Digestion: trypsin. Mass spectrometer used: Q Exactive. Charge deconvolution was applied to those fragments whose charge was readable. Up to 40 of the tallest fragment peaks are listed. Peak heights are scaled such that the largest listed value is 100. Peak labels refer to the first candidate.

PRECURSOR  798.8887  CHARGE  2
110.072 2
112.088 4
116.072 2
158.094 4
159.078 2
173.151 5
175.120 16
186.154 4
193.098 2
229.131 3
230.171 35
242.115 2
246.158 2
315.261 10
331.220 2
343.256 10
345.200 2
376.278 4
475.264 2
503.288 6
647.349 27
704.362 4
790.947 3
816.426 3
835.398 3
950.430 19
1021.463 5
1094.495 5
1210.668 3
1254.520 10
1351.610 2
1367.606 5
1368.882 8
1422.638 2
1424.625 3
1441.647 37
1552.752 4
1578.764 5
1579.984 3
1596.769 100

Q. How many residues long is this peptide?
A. 14 residues long.

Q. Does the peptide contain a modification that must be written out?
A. Yes. Reportable: a TMT 6/10/11-plex tag on the N-terminus and carbamidomethylation on C2.

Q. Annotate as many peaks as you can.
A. [(175.120, "y1 +R"), (246.158, "y2 +A"), (475.264, "y5 +GTA"), (1094.495, "y12"), (1254.520, "y13 +C(cam)"), (343.256, "b1 +(tmt)-L"), (503.288, "b2 +C(cam)"), (647.349, "b4 +GS"), (704.362, "b5 +G"), (835.398, "b6 +M"), (950.430, "b7 +D"), (1021.463, "b8 +A"), (1351.610, "b12"), (1422.638, "b13 +A"), (158.094, "y1-NH3"), (229.131, "y2-NH3"), (315.261, "a1"), (1596.769, "precursor"), (112.088, "imm(R-NH3)"), (230.171, "cleaved tag")]

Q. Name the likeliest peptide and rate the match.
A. (tmt)-LC(cam)GSGMDATGTAAR
Assignment confidence: firm

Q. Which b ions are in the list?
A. b1, b2, b4, b5, b6, b7, b8, b12 and b13.

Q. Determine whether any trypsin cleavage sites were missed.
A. Missed cleavages: none.

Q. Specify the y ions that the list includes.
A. y1, y2, y5, y12 and y13.

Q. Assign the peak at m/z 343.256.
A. What appears at m/z 343.256 is b1, namely the first residue (L), charge 1+.